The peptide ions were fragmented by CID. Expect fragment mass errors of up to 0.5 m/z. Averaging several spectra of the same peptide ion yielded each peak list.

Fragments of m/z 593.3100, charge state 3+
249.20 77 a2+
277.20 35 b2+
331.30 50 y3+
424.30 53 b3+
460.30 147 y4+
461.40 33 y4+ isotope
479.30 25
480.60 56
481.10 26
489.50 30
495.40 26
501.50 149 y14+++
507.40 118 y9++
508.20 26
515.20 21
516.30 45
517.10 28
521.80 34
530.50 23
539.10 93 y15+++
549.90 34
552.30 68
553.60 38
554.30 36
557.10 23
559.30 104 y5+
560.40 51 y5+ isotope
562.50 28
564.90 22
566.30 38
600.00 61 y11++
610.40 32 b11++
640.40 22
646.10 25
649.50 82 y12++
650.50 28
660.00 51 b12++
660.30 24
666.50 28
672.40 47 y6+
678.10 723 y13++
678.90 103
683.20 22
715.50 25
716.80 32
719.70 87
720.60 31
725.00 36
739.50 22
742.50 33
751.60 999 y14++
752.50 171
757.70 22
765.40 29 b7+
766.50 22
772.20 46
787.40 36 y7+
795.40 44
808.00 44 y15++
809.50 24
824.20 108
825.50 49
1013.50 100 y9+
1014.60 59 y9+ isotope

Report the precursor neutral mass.
In daltons, 1776.908, from (m/z − 1.00728) × 3.

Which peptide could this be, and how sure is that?
YLM[Oxidation]GVGKPEDLVEGVR
ID confidence: 0.99

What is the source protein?
Queuine tRNA-ribosyltransferase (tgt, P0A847), residues 242 to 257.

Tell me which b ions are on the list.
b2, b3, b7, b11 and b12.

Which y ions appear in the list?
y3, y4, y5, y6, y7, y9, y11, y12, y13, y14 and y15.